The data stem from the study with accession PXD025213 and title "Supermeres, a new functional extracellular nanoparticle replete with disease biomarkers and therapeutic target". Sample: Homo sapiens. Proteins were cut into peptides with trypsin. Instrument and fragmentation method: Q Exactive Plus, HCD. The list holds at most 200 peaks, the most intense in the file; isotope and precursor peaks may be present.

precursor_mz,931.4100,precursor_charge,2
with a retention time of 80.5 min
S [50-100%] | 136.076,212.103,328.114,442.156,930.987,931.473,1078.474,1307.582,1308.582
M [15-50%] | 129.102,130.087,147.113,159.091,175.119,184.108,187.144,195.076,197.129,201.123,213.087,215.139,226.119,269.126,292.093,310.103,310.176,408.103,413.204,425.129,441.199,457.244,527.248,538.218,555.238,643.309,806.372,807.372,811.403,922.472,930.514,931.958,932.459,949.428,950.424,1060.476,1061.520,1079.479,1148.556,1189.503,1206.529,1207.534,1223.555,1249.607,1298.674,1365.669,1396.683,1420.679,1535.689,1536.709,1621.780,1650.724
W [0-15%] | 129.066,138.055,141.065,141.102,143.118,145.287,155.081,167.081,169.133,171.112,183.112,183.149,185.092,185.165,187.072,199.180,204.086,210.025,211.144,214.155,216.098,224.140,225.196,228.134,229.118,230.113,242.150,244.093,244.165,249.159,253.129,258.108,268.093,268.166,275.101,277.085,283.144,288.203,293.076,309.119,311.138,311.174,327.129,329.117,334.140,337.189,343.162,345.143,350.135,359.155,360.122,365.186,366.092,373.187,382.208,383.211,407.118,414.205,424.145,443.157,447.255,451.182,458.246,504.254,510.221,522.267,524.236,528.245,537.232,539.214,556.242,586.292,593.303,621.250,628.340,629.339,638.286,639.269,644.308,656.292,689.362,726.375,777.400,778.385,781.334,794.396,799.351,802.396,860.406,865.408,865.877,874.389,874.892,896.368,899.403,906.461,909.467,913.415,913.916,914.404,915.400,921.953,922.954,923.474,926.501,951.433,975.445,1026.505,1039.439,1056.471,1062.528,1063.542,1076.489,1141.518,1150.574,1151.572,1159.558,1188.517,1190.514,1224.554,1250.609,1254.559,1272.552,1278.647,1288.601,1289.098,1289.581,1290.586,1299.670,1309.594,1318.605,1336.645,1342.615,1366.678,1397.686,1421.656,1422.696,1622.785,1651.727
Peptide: NPDDITQEE[+14.0157]YGEFYK
Confidence: probable
Not ruled out: none
Modifications: methylation on E9
Elemental formula: C83H116N18O31
Theoretical neutral mass: 1860.8054 Da
Intensity explained: 55%
Bonds covered: 14 of 14
Organism: Homo sapiens
Precursor neutral mass: 1860.805 Da
Order not shown by the fragments: none
Explained peaks: 147.113: y1 | 310.176: y2 | 457.244: y3 | 586.292: y4 | 643.309: y5 | 806.372: y6 | 949.428: y7 | 1078.474: y8 | 1206.529: y9 | 1307.582: y10 | 1420.679: y11 | 1535.689: y12 | 1650.724: y13 | 874.389: y14^2 | 212.103: b2 | 327.129: b3 | 442.156: b4 | 555.238: b5 | 656.292: b6 | 129.102: y1-H2O | 130.087: y1-NH3 | 1060.476: y8-H2O | 1188.517: y9-H2O | 1189.503: y9-NH3 | 1289.581: y10-H2O | 865.877: y14-NH3^2 | 195.076: b2-NH3 | 309.119: b3-H2O | 310.103: b3-NH3 | 424.145: b4-H2O | 425.129: b4-NH3 | 537.232: b5-H2O | 538.218: b5-NH3 | 638.286: b6-H2O | 639.269: b6-NH3 | 896.368: b8-NH3 | 184.108: a2 | 527.248: a5 | 185.092: int PD-CO | 187.072: int GE | 187.144: int IT-CO | 197.129: int IT-H2O | 201.123: int DI-CO | 213.087: int PD | 215.139: int IT | 229.118: int DI | 230.113: int TQ | 258.108: int QE | 283.144: int FY-CO | 311.138: int FY | 328.114: int PDD | 334.140: int GEF | 350.135: int YGE | 359.155: int TQE | 441.199: int PDDI | 136.076: immonium Y | 329.117: int PDD M+1 | 443.157: b4 M+1 | 458.246: y3 M+1 | 556.242: b5 M+1 | 644.308: y5 M+1 | 807.372: y6 M+1 | 874.892: y14^2 M+1 | 950.424: y7 M+1 | 951.433: y7 M+2 | 1079.479: y8 M+1 | 1190.514: y9-NH3 M+1 | 1207.534: y9 M+1 | 1308.582: y10 M+1 | 1309.594: y10 M+2 | 1651.727: y13 M+1